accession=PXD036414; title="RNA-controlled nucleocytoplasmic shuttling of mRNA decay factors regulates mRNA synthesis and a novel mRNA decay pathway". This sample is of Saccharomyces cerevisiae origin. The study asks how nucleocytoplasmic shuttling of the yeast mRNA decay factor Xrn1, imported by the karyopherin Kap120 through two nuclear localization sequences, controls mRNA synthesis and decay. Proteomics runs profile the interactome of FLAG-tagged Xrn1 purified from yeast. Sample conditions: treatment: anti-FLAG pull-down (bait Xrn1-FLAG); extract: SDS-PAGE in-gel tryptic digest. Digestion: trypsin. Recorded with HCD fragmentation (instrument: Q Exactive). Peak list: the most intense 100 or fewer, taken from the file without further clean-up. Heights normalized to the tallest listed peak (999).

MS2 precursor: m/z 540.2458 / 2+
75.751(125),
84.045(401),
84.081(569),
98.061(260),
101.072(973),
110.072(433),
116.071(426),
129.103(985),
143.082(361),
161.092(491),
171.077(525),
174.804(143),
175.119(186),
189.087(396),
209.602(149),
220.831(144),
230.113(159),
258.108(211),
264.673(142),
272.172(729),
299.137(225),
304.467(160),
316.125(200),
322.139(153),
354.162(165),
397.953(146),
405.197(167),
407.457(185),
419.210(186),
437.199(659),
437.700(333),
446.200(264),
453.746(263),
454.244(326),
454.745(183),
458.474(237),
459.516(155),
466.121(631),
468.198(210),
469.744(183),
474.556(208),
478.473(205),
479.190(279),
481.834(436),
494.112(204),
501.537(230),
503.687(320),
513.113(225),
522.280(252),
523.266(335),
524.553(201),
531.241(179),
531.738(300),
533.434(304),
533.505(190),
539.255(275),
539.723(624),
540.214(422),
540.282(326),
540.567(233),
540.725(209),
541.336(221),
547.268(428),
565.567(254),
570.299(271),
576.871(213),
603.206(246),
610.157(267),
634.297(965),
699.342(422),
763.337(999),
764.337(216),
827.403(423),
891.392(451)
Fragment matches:
- y_1, 175.119
- y_2, 272.172
- y_3, 419.210
- y_4, 547.268
- y_5, 634.297
- y_6, 763.337
- y_7, 891.392
- y_7++, 446.200
- b_2, 189.087
- y_5-CH4SO, 570.299
- y_6-CH4SO, 699.342
- y_7-CH4SO, 827.403
- y_7-H2O++, 437.199
- b_2-H2O, 171.077
- b_3-H2O, 299.137
- a_2, 161.092
- parent-H2O++, 531.241
- parent-NH3++, 531.738
- imm(E-H2O), 84.045
- imm(Q), 101.072
- y_7-H2O++ M+1, 437.700
- y_6 M+1, 764.337
Sequences that fit:
- STQESQM[Oxidation]PR 99%
Theoretical neutral mass: 1078.4713 Da | Error: +5.3 ppm | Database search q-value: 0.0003 | Protein: Protein SOF1 (SOF1, P33750) | Organism: Saccharomyces cerevisiae